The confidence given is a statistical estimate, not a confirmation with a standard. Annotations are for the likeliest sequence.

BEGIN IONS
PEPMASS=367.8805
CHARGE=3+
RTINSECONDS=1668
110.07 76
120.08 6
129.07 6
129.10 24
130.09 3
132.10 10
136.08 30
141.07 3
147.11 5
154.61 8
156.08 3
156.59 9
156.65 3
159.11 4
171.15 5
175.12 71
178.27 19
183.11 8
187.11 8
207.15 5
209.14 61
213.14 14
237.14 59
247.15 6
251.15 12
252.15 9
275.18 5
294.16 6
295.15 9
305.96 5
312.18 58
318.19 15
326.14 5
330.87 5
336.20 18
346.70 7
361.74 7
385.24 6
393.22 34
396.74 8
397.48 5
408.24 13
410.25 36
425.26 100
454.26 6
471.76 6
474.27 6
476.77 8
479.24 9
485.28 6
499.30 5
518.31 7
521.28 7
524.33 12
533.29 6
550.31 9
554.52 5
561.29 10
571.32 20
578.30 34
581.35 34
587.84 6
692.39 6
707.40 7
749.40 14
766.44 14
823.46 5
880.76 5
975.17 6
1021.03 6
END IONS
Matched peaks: 175.12 y1, 312.18 y2, 156.59 y2²⁺, 425.26 y3, 213.14 y3²⁺, 524.33 y4, 581.35 y5, 766.44 y7, 237.14 b2, 336.20 b3, 393.22 b4, 521.28 b5, 578.30 b6, 295.15 y2-NH3, 408.24 y3-NH3, 692.39 y6-NH3, 346.70 y6-NH3²⁺, 749.40 y7-NH3, 318.19 b3-H2O, 561.29 b6-NH3, 209.14 a2, 550.31 a6, 251.15 internal LH, 110.07 imm H
Peptide: HVVGQGVLHR (prob. 99%)
PTMs: none
Monoisotopic mass: 1100.6203 Da
Intensity explained: 65%
Bond coverage: 8 of 9
Source protein: 2-oxoglutarate and iron-dependent oxygenase domain-containing protein 2 (OGFOD2, Q6N063)
Species: Homo sapiens

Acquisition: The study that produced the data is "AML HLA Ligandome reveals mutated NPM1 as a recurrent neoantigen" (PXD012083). Source organism: Homo sapiens. The analysis was done without digesting the sample with a protease. Peptides were fragmented with HCD.